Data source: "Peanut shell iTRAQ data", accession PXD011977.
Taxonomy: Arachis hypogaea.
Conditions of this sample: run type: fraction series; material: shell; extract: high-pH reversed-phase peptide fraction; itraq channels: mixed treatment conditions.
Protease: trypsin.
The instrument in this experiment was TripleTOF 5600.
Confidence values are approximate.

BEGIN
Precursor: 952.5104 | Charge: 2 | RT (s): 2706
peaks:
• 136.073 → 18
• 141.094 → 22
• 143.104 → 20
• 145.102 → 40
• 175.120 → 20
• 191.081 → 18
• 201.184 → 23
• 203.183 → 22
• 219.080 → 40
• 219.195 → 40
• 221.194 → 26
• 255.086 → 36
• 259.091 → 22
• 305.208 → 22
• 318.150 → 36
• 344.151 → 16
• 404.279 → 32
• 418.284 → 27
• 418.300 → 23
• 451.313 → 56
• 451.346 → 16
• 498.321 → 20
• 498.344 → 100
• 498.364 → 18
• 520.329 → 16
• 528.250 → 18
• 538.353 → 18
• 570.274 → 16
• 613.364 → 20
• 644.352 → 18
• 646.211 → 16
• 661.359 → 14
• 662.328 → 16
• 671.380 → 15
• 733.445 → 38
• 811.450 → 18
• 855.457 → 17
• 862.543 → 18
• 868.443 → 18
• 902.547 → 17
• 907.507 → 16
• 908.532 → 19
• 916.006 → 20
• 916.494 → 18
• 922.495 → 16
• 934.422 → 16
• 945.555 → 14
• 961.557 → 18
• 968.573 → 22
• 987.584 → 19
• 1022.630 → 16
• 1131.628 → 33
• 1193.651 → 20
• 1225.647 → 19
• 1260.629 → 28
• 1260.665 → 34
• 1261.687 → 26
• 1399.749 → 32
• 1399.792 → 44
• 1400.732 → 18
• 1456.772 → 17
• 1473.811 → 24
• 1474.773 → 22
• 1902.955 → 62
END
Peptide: SMVINVEYNQLDPLLR (probable, 85%)
Molecular formula: C84H138N22O26S
Theoretical neutral mass: 1902.9873 Da
Bonds covered: 8 of 15
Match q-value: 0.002
Neutral mass: 1903.006 Da
Order not fixed by the main ion series: S1-M2, I4-V6, N9-L11, P13-L15
Peak labels: y1+ = 175.12, y4+ = 498.34, y5+ = 613.36, y8+ = 968.57, y9+ = 1131.63, y10+ = 1260.67, b2+ = 219.08, b3+ = 318.15, b6+ = 644.35, y12-NH3+ = 1456.77, b5-NH3+ = 528.25, a2+ = 191.08, imm(Y) = 136.07